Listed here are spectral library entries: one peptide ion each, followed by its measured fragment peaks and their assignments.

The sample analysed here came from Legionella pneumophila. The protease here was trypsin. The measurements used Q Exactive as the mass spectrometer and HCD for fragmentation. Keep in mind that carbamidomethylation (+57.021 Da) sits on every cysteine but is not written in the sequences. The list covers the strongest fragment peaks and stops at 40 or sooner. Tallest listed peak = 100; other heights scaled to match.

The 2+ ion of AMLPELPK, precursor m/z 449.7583
110.072 <5>, 120.081 <10>, 123.081 <3>, 127.087 <74>, 129.102 <13> "y1-H2O+"
130.086 <4> "y1-NH3+", 132.102 <4>, 136.076 <5>, 147.113 <11> "y1+", 159.092 <4>
169.097 <4>, 171.077 <5>, 175.090 <84> "a2+", 175.119 <6>, 183.149 <4> "int. LP-CO"
201.123 <4>, 203.085 <76> "b2+", 211.144 <5> "int. LP", 213.592 <8>, 217.137 <8>
219.080 <3>, 226.155 <11> "y2-H2O+", 227.103 <22> "int. PE", 244.166 <61> "y2+", 271.147 <3>
292.176 <12> "y5++", 302.367 <5>, 316.169 <3> "b3+", 340.187 <30> "int. LPE", 348.718 <5> "y6++"
357.249 <21> "y3+", 361.025 <3>, 425.276 <6>, 453.271 <10> "int. LPEL", 486.292 <7> "y4+"
583.345 <100> "y5+", 651.347 <4>, 696.429 <39> "y6+", 712.336 <3>, 827.468 <4> "y7+"
Estimated confidence: confident, 99%